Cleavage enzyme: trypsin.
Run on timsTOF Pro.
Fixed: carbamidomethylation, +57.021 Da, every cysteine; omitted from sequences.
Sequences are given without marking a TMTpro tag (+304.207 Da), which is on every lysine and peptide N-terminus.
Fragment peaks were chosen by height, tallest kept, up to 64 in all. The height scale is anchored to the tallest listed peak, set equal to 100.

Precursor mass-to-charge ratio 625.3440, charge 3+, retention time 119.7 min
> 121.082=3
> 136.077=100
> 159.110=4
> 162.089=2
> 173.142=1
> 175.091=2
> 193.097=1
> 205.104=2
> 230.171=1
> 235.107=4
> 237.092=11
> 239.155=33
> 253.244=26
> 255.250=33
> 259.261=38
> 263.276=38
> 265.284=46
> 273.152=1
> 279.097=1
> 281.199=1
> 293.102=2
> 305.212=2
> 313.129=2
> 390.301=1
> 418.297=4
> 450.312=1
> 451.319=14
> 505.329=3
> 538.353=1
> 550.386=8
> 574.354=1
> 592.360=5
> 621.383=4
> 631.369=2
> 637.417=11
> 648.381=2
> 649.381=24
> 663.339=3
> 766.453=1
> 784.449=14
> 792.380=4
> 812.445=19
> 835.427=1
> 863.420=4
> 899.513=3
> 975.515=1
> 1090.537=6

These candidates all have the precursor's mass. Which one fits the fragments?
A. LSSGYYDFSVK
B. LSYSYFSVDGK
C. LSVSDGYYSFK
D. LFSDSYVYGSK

Candidate A: LSSGYYDFSVK. Matches (b and y ions) = 11 for A, 3 for B, 3 for C and 3 for D.

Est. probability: 0.99
Marked peaks: Imm-Y 136.077, FS internal 235.107, YD internal 279.097, tag ion 305.212, a1 390.301, b1 418.297, y1 451.319, b2 505.329, y2 550.386, b3-H2O 574.354, b3 592.360, a4 621.383, b4-H2O 631.369, y3 637.417, b4 649.381, a5 784.449, b5 812.445, y5 899.513, b6 975.515, b7 1090.537